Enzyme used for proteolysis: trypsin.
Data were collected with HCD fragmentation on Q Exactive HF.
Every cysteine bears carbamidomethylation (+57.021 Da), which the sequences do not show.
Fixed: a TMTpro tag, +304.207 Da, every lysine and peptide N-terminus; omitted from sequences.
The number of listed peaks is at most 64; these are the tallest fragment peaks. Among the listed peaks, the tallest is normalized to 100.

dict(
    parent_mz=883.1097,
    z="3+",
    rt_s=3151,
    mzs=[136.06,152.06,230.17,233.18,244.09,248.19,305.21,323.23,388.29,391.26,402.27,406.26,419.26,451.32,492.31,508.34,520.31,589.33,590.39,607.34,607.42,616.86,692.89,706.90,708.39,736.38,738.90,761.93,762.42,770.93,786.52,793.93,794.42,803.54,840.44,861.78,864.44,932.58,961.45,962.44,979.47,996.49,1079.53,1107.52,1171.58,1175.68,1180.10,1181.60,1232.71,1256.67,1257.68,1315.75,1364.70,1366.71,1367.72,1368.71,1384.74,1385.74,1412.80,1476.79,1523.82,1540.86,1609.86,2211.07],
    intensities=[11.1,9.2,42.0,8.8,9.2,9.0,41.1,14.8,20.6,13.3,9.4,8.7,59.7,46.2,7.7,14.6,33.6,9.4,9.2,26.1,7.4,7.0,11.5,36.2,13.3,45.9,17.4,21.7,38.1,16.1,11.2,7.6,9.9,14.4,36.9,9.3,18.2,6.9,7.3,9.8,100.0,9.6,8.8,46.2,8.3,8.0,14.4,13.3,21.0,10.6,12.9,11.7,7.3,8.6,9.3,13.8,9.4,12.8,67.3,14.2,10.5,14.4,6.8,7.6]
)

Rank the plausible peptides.
NTSEQDQPM[+15.9949]GGWEM[+15.9949]IRK
ID confidence: probable, 95%
Other contenders: none

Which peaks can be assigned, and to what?
451.32: y1, 607.42: y2, 419.26: b1, 520.31: b2, 607.34: b3, 736.38: b4, 864.44: b5, 979.47: b6, 1107.52: b7, 590.39: y2-NH3, 803.54: y4-CH4SO, 932.58: y5-CH4SO, 1175.68: y7-CH4SO, 1232.71: y8-CH4SO, 1476.79: y10-CH4SO, 2211.07: y16-H2O, 589.33: b3-H2O, 961.45: b6-H2O, 962.44: b6-NH3, 391.26: a1, 492.31: a2, 708.39: a4, 1079.53: a7, 861.78: prec-CH4SO+++, 305.21: tag ion

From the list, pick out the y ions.
y1 and y2.